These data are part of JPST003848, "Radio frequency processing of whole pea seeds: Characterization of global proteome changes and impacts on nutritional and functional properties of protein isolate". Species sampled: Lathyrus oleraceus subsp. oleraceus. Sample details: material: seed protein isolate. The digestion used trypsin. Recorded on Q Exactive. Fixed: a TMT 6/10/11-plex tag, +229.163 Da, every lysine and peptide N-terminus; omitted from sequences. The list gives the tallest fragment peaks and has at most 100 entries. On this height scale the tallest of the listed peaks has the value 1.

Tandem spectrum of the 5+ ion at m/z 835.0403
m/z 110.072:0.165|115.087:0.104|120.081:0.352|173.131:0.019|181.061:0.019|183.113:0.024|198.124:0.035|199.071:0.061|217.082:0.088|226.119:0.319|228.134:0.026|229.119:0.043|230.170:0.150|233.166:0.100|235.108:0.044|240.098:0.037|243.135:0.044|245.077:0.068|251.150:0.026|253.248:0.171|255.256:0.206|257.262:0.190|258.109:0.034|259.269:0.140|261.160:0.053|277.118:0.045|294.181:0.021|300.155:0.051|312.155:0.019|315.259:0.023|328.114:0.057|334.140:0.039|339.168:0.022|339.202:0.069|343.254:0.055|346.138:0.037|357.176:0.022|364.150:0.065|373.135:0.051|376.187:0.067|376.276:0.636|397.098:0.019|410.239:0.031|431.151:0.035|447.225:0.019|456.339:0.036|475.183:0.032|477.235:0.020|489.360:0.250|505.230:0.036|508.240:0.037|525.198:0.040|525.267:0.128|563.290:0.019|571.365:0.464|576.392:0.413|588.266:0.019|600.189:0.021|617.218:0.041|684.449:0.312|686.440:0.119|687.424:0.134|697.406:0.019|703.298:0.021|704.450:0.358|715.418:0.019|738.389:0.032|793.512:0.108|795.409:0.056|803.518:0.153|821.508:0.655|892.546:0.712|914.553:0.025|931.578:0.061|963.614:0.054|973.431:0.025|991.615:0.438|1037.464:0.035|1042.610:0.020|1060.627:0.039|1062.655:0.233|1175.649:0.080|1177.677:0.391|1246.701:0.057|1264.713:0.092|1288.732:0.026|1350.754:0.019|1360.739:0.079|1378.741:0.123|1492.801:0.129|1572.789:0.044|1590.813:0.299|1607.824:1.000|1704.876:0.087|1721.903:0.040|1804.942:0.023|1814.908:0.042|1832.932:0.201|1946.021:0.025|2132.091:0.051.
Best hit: LLNLHAVADSNNDPQLADFIESEFLDEQVQSIK [90%]
Mods: only the fixed ones; Monoisotopic mass: 4170.1527 Da; Precursor error: +3.0 ppm; Share of listed intensity explained: 34%; Bonds covered: 11 of 32; Taxon: Pisum sativum; Observed mass: 4170.165 Da; Residues the ladder does not order: N3-F24
Peak labels: 376.28 = y(1) | 576.39 = y(3) | 704.45 = y(4) | 120.08 = immonium F | 489.36 = y(2) | 110.07 = immonium H | 803.52 = y(5) | 230.17 = tag ion | 687.42 = y(4)-NH3 | 525.27 = internal-PQLAD | 686.44 = y(4)-H2O | 1175.65 = y(8) | 1360.74 = b(11)-NH3 | 339.20 = internal-PQL | 376.19 = internal-DFI | 364.15 = internal-SEF | 931.58 = y(6) | 1246.70 = b(10)-NH3 | 795.41 = b(13)-NH3++ | 343.25 = b(1) | 300.16 = internal-LAD | 373.14 = internal-DEQ | 1814.91 = b(15)-NH3 | 334.14 = internal-ADF | 1060.63 = y(7) | 346.14 = internal-SEF-H2O | 505.23 = internal-DFIE | 456.34 = b(2) | 431.15 = internal-DSNN | 410.24 = internal-PQLA | 1288.73 = y(9) | 914.55 = y(6)-NH3 | 315.26 = a(1) | 357.18 = internal-EQV | 339.17 = internal-EQV-H2O | 477.24 = internal-FIES | 1042.61 = y(7)-H2O | 447.23 = internal-LADF